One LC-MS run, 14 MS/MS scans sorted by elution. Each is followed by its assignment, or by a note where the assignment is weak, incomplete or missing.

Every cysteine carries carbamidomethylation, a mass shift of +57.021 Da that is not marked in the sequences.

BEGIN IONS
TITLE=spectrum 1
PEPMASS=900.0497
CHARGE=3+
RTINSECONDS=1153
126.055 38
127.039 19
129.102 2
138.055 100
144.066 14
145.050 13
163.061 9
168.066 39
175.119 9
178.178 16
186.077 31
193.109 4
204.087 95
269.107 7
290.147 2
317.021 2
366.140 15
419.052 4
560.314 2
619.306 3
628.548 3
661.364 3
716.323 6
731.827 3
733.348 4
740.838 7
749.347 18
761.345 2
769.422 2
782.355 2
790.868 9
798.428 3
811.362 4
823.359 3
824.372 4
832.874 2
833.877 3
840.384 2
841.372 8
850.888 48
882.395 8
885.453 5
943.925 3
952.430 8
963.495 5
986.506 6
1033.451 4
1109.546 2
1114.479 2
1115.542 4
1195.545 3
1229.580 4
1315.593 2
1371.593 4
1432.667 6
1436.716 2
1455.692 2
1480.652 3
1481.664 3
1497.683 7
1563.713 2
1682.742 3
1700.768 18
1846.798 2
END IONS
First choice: HMNETSHTQGSLR, glycosylated (about 1200 Da of glycan, composition uncertain) [good, 90%]
Neutral mass: 2697.127 Da
What each peak is: 138.055 [oxonium HexNAc fragment], 144.066 [oxonium HexNAc fragment], 168.066 [oxonium HexNAc-2H2O], 175.119 [y1], 186.077 [oxonium HexNAc-H2O], 204.087 [oxonium HexNAc], 269.107 [b2], 366.140 [oxonium HexHexNAc], 560.314 [y5], 661.364 [y6], 749.347 [Y0^2], 798.428 [y7], 850.888 [Y1^2], 885.453 [y8], 952.430 [Y2^2], 986.506 [y9], 1033.451 [Y3^2], 1114.479 [Y4^2], 1115.542 [y10], 1229.580 [y11], 1497.683 [Y0], 1700.768 [Y1], 1846.798 [Y1+Fuc]

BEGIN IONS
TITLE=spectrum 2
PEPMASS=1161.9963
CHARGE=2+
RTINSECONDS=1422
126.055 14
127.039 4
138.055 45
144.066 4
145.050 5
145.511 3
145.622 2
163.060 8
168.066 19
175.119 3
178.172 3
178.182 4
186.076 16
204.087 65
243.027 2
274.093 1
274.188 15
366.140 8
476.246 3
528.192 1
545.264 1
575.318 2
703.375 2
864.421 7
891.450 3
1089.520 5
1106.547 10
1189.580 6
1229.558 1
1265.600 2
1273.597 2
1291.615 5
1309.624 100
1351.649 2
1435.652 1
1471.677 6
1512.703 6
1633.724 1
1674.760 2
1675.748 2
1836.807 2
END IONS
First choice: TNSTQVSDVR with an N-glycan of about 1216 Da, composition not settled [good, 90%]
Neutral mass: 2321.978 Da
What each peak is: 138.055 [oxonium HexNAc fragment], 144.066 [oxonium HexNAc fragment], 168.066 [oxonium HexNAc-2H2O], 175.119 [y1], 186.076 [oxonium HexNAc-H2O], 204.087 [oxonium HexNAc], 274.188 [y2], 366.140 [oxonium HexHexNAc], 476.246 [y4], 528.192 [oxonium Hex2HexNAc], 575.318 [y5], 703.375 [y6], 891.450 [y8], 1106.547 [Y0], 1309.624 [Y1], 1512.703 [Y2], 1674.760 [Y3], 1836.807 [Y4]

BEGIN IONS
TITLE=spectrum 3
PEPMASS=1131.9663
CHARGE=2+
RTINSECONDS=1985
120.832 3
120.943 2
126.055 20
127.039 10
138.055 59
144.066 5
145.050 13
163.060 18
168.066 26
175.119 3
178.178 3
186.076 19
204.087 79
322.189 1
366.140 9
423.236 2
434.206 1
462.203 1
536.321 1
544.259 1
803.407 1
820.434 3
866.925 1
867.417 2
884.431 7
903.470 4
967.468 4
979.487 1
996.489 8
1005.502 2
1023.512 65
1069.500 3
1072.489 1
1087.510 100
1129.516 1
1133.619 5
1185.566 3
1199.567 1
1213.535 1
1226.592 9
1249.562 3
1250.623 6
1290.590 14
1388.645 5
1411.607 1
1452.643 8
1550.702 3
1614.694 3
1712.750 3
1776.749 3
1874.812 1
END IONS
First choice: M[Oxidation]SNITFR with an N-glycan of about 1378 Da, composition not settled [good, 90%]
Neutral mass: 2261.918 Da
What each peak is: 138.055 [oxonium HexNAc fragment], 144.066 [oxonium HexNAc fragment], 168.066 [oxonium HexNAc-2H2O], 175.119 [y1], 186.076 [oxonium HexNAc-H2O], 204.087 [oxonium HexNAc], 322.189 [y2], 366.140 [oxonium HexHexNAc], 423.236 [y3], 434.206 [a4], 462.203 [b4], 536.321 [y4], 544.259 [Y1^2], 884.431 [Y0], 1087.510 [Y1], 1290.590 [Y2], 1452.643 [Y3], 1614.694 [Y4], 1776.749 [Y5]

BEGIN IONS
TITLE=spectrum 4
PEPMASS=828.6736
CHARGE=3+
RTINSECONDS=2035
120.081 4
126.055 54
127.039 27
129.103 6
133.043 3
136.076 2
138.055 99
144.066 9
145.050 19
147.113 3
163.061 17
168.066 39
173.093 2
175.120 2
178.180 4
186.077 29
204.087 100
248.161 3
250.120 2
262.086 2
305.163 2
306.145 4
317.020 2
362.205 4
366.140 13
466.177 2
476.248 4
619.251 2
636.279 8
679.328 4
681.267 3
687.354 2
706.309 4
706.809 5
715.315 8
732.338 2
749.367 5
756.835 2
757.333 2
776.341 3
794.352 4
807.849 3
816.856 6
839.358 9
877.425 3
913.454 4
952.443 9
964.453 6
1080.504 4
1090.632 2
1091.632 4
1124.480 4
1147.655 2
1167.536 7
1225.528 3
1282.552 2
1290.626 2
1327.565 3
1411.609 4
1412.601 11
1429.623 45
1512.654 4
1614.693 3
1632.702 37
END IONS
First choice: FGTCSQLCN[Glycan:HexNAc2Hex4]NTK [good, 90%]
Molecular formula: C97H158N20O51S2
Cleavages seen: 11 of 11
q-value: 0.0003
Neutral mass: 2482.999 Da
What each peak is: 120.081 [immonium F], 129.103 [y1-18], 133.043 [immonium C(cam)], 138.055 [oxonium HexNAc fragment], 144.066 [oxonium HexNAc fragment], 147.113 [y1], 168.066 [oxonium HexNAc-2H2O], 173.093 [y3-17^2], 186.077 [oxonium HexNAc-H2O], 204.087 [oxonium HexNAc], 248.161 [y2], 262.086 [internal TC], 306.145 [b3], 362.205 [y3], 366.140 [oxonium HexHexNAc], 466.177 [b4], 476.248 [y4], 619.251 [y5-17], 636.279 [y5], 681.267 [b6], 715.315 [Y0^2], 732.338 [y6-17], 749.367 [y6], 776.341 [b7-18], 794.352 [b7], 816.856 [Y1^2], 877.425 [y7], 964.453 [y8], 1124.480 [y9], 1225.528 [y10], 1282.552 [y11], 1429.623 [Y0], 1632.702 [Y1]

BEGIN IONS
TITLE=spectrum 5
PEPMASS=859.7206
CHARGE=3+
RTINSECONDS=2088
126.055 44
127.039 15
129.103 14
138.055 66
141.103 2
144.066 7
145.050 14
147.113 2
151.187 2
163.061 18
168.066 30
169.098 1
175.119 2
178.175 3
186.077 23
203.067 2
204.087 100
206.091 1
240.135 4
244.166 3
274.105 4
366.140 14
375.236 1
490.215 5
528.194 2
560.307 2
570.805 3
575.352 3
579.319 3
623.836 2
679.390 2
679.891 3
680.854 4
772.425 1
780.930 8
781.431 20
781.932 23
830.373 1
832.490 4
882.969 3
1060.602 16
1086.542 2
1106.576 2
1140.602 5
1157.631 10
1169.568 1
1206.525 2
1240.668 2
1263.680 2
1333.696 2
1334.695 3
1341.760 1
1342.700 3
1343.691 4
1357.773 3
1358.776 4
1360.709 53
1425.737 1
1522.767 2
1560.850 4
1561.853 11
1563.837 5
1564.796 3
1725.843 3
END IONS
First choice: NPN[Glycan:HexNAc3Hex5]GTVTVISR [good, 90%]
Molecular formula: C102H173N19O57
Cleavages seen: 4 of 10
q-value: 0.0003
Neutral mass: 2576.140 Da
What each peak is: 138.055 [oxonium HexNAc fragment], 144.066 [oxonium HexNAc fragment], 168.066 [oxonium HexNAc-2H2O], 175.119 [y1], 186.077 [oxonium HexNAc-H2O], 204.087 [oxonium HexNAc], 366.140 [oxonium HexHexNAc], 375.236 [y3], 528.194 [oxonium Hex2HexNAc], 575.352 [y5], 579.319 [Y0^2], 680.854 [Y1^2], 832.490 [y8], 1157.631 [Y0], 1360.709 [Y1], 1725.843 [Y3]

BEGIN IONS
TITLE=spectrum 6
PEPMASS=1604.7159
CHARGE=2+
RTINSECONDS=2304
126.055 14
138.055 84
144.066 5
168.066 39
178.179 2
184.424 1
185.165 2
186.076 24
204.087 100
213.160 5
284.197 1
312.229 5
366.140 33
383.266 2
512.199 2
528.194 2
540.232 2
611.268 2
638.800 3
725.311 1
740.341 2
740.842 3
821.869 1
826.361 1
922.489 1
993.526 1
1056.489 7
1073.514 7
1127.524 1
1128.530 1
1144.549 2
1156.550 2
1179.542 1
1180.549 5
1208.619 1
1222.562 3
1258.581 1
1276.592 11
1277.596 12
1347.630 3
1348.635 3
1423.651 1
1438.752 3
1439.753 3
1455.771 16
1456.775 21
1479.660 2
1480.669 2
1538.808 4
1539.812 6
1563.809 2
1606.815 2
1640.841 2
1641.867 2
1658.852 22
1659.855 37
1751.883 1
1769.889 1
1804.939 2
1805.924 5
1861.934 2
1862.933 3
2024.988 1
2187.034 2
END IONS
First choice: VLVAPPSEEANTTK carrying about 1753 Da of N-glycan of unsettled composition [good, 90%]
Neutral mass: 3207.417 Da
What each peak is: 138.055 [oxonium HexNAc fragment], 144.066 [oxonium HexNAc fragment], 168.066 [oxonium HexNAc-2H2O], 185.165 [a2], 186.076 [oxonium HexNAc-H2O], 204.087 [oxonium HexNAc], 213.160 [b2], 284.197 [internal LVA], 312.229 [b3], 366.140 [oxonium HexHexNAc], 383.266 [b4], 512.199 [oxonium HexHexNAcFuc], 528.194 [oxonium Hex2HexNAc], 540.232 [internal PPSEE], 611.268 [internal PPSEEA], 922.489 [b9], 993.526 [b10], 1056.489 [y10-17], 1073.514 [y10], 1127.524 [y11-17], 1128.530 [y11-17 isotope], 1144.549 [y11], 1208.619 [b12], 1455.771 [Y0], 1456.775 [Y0 isotope], 1658.852 [Y1], 1659.855 [Y1 isotope], 1861.934 [Y2], 1862.933 [Y2 isotope]

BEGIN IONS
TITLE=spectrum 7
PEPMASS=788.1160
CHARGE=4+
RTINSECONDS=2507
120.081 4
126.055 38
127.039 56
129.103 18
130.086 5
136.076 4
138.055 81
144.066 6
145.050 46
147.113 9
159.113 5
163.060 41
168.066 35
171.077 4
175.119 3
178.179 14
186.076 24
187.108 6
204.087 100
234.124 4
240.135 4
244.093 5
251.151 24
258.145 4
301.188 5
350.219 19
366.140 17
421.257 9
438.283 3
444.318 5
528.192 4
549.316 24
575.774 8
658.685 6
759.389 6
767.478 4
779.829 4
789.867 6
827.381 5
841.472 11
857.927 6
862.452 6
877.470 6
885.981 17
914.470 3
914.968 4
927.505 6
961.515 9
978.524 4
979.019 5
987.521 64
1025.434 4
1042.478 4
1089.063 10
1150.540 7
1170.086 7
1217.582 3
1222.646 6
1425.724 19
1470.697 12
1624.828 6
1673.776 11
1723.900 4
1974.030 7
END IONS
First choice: LHVAQPEN[Glycan:HexNAc2Hex6]DSHVALLK [good, 90%]
Molecular formula: C130H213N25O64
Cleavages seen: 7 of 15
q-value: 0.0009
Neutral mass: 3148.435 Da
What each peak is: 129.103 [y1-18], 130.086 [y1-17], 138.055 [oxonium HexNAc fragment], 144.066 [oxonium HexNAc fragment], 147.113 [y1], 168.066 [oxonium HexNAc-2H2O], 186.076 [oxonium HexNAc-H2O], 204.087 [oxonium HexNAc], 244.093 [internal EN], 251.151 [b2], 350.219 [b3], 366.140 [oxonium HexHexNAc], 421.257 [b4], 444.318 [y4], 528.192 [oxonium Hex2HexNAc], 549.316 [b5], 658.685 [Y1^3], 767.478 [y7], 885.981 [Y0^2], 987.521 [Y1^2], 1089.063 [Y2^2], 1170.086 [Y3^2], 1222.646 [y11], 1974.030 [Y1]

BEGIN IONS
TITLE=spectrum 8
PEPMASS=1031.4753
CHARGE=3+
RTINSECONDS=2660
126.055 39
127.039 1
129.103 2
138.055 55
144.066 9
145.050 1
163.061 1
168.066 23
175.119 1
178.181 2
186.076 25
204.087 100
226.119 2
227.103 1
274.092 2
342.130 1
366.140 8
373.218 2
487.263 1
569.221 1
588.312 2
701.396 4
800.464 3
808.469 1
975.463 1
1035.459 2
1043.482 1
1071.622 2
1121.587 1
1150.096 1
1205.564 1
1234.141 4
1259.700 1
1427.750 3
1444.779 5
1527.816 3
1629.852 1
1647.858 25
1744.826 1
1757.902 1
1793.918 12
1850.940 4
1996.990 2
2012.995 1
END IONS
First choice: ANSTGTLVITNPTR carrying about 1648 Da of N-glycan of unsettled composition [good, 90%]
Neutral mass: 3091.404 Da
What each peak is: 138.055 [oxonium HexNAc fragment], 144.066 [oxonium HexNAc fragment], 168.066 [oxonium HexNAc-2H2O], 175.119 [y1], 186.076 [oxonium HexNAc-H2O], 204.087 [oxonium HexNAc], 366.140 [oxonium HexHexNAc], 373.218 [y3], 487.263 [y4], 588.312 [y5], 701.396 [y6], 800.464 [y7], 1071.622 [y10], 1259.700 [y12], 1444.779 [Y0], 1647.858 [Y1], 1793.918 [Y1+Fuc], 1850.940 [Y2], 1996.990 [Y2+Fuc], 2012.995 [Y3]

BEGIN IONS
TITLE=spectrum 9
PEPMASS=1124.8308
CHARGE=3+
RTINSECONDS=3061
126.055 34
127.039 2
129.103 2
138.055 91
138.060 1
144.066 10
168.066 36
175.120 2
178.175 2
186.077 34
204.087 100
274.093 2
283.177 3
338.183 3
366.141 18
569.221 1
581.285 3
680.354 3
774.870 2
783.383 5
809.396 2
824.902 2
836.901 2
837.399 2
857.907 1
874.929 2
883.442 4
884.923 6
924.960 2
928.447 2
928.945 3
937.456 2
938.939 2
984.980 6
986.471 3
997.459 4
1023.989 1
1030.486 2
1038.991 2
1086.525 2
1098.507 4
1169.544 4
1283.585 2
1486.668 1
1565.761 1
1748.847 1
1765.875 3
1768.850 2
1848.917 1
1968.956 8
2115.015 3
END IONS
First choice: ISPGKN[Glycan:HexNAc4Hex4Fuc1]ATGMEVGWYR [good, 90%]
Molecular formula: C140H222N26O67S
Cleavages seen: 10 of 15
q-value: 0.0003
Neutral mass: 3371.471 Da
What each peak is: 138.055 [oxonium HexNAc fragment], 144.066 [oxonium HexNAc fragment], 168.066 [oxonium HexNAc-2H2O], 175.120 [y1], 186.077 [oxonium HexNAc-H2O], 204.087 [oxonium HexNAc], 283.177 [internal PGK], 338.183 [y2], 366.141 [oxonium HexHexNAc], 581.285 [y4], 680.354 [y5], 774.870 [y14-17^2], 783.383 [y14^2], 809.396 [y6], 883.442 [Y0^2], 984.980 [Y1^2], 997.459 [y8], 1086.525 [b11], 1098.507 [y9], 1169.544 [y10], 1283.585 [y11], 1565.761 [y14], 1765.875 [Y0], 1968.956 [Y1], 2115.015 [Y1+Fuc]

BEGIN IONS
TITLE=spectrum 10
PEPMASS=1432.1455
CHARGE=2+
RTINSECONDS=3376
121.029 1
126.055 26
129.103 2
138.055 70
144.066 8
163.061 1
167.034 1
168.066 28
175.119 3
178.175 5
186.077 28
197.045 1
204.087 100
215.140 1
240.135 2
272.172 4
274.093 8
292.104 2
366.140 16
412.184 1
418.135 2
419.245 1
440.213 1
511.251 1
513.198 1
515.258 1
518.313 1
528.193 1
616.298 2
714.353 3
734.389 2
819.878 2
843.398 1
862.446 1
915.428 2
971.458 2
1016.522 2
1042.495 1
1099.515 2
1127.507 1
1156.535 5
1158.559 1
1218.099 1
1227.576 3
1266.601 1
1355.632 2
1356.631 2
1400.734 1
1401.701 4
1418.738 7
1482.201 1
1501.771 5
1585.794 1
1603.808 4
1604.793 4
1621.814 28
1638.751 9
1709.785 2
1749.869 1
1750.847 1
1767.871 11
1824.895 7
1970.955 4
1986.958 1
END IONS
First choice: ELLSNQSEVMLR carrying about 1445 Da of N-glycan of unsettled composition [good, 90%]
Neutral mass: 2862.276 Da
What each peak is: 138.055 [oxonium HexNAc fragment], 144.066 [oxonium HexNAc fragment], 168.066 [oxonium HexNAc-2H2O], 175.119 [y1], 186.077 [oxonium HexNAc-H2O], 204.087 [oxonium HexNAc], 215.140 [a2], 366.140 [oxonium HexHexNAc], 419.245 [y3], 518.313 [y4], 528.193 [oxonium Hex2HexNAc], 734.389 [y6], 862.446 [y7], 1418.738 [Y0], 1621.814 [Y1], 1767.871 [Y1+Fuc], 1824.895 [Y2], 1970.955 [Y2+Fuc], 1986.958 [Y3]

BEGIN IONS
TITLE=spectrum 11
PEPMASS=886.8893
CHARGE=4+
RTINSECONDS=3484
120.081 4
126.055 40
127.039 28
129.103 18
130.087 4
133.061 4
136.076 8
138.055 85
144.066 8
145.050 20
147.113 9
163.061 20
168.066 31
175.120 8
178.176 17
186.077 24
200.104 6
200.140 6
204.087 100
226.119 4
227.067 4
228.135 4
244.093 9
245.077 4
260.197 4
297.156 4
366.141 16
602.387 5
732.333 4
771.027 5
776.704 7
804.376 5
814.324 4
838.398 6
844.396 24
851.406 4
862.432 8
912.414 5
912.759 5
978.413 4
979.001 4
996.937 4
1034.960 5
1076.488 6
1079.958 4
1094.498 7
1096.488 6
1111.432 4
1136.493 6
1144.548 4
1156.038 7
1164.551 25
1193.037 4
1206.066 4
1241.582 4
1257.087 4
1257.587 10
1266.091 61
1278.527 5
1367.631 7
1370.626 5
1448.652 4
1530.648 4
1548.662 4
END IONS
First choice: DQSEDDRQHECLN[Glycan:HexNAc2Hex5]VTQLLK [good, 90%]
Molecular formula: C140H230N32O72S
Cleavages seen: 7 of 18
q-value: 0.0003
Neutral mass: 3543.528 Da
What each peak is: 129.103 [y1-18], 130.087 [y1-17], 138.055 [oxonium HexNAc fragment], 144.066 [oxonium HexNAc fragment], 147.113 [y1], 168.066 [oxonium HexNAc-2H2O], 186.077 [oxonium HexNAc-H2O], 200.140 [internal LN-28], 204.087 [oxonium HexNAc], 227.067 [b2-17], 228.135 [internal LN], 244.093 [b2], 245.077 [internal ED], 260.197 [y2], 366.141 [oxonium HexHexNAc], 602.387 [y5], 776.704 [Y0^3], 814.324 [b13^2], 844.396 [Y1^3], 978.413 [b16^2], 1034.960 [b17^2], 1111.432 [b9], 1164.551 [Y0^2], 1266.091 [Y1^2], 1367.631 [Y2^2], 1448.652 [Y3^2]

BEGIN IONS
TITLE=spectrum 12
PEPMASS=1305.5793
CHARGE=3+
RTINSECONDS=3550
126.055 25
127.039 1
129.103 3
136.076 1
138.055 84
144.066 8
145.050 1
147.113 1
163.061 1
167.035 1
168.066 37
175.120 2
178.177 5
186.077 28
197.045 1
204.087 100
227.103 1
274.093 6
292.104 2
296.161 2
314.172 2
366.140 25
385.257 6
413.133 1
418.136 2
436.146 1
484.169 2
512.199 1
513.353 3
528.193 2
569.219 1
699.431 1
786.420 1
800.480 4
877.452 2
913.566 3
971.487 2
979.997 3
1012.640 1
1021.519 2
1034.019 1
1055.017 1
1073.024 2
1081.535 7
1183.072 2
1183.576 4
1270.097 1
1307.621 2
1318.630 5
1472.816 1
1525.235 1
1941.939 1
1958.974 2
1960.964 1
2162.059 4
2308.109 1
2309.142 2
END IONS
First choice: GEGNETNNMVITWKPLR with an N-glycan of about 1956 Da, composition not settled [good, 90%]
Neutral mass: 3913.716 Da
What each peak is: 138.055 [oxonium HexNAc fragment], 144.066 [oxonium HexNAc fragment], 168.066 [oxonium HexNAc-2H2O], 175.120 [y1], 186.077 [oxonium HexNAc-H2O], 204.087 [oxonium HexNAc], 366.140 [oxonium HexHexNAc], 385.257 [y3], 512.199 [oxonium HexHexNAcFuc], 513.353 [y4], 528.193 [oxonium Hex2HexNAc], 699.431 [y5], 800.480 [y6], 913.566 [y7], 979.997 [Y0^2], 1012.640 [y8], 1081.535 [Y1^2], 1183.072 [Y2^2], 1183.576 [Y2^2 isotope], 1472.816 [y12], 1958.974 [Y0], 2162.059 [Y1], 2308.109 [Y1+Fuc]

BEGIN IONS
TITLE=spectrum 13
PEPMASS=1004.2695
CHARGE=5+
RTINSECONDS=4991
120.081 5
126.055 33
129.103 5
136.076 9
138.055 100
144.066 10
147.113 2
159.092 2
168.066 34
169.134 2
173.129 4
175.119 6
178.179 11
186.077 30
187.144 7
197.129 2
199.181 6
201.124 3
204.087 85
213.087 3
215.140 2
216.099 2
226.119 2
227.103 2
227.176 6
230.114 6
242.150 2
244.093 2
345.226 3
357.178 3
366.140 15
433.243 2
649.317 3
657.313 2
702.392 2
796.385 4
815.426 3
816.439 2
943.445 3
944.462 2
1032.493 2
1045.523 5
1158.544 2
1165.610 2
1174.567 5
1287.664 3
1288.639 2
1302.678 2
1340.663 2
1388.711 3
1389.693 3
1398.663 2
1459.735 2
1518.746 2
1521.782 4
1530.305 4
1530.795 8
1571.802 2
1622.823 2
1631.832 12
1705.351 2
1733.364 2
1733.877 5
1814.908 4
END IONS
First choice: ILLQDLSSSAHHLANATLETEWFHGLR carrying about 1956 Da of N-glycan of unsettled composition, taking the precursor as the M+2 isotope peak [good, 90%]
Neutral mass: 5016.311 Da
What each peak is: 120.081 [immonium F], 138.055 [oxonium HexNAc fragment], 144.066 [oxonium HexNAc fragment], 159.092 [immonium W], 168.066 [oxonium HexNAc-2H2O], 173.129 [internal LS-28], 175.119 [y1], 186.077 [oxonium HexNAc-H2O], 187.144 [internal TL-28], 197.129 [internal TL-18], 199.181 [a2], 201.124 [internal LS], 204.087 [oxonium HexNAc], 215.140 [internal TL], 216.099 [internal QD-28], 227.176 [b2], 242.150 [internal LQ], 244.093 [internal QD], 345.226 [y3], 357.178 [internal LQD], 366.140 [oxonium HexHexNAc], 815.426 [y6], 944.462 [y7], 1045.523 [y8], 1165.610 [b11], 1174.567 [y9], 1287.664 [y10], 1302.678 [b12], 1388.711 [y11], 1459.735 [y12], 1530.305 [Y0^2], 1530.795 [Y0^2 isotope], 1631.832 [Y1^2], 1733.364 [Y2^2], 1733.877 [Y2^2 isotope]

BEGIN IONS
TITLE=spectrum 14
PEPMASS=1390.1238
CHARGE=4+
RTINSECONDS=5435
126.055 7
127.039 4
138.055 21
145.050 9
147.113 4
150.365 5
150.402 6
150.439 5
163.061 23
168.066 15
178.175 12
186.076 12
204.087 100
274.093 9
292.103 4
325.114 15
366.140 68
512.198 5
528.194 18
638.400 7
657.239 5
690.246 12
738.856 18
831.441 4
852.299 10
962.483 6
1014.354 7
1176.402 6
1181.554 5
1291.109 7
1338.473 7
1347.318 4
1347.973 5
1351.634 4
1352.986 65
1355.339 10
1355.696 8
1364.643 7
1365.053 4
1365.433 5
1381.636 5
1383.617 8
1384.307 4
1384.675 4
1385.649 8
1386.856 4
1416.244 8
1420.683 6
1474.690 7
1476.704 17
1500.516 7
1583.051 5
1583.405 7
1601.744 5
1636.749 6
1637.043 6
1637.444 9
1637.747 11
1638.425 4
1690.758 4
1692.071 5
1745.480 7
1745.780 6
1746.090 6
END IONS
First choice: no confident match
Neutral mass: 5556.466 Da

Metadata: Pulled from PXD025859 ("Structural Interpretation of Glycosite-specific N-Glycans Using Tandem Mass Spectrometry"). The peptides result from digestion with trypsin. Spectra from Orbitrap Fusion Lumos, fragmentation method HCD.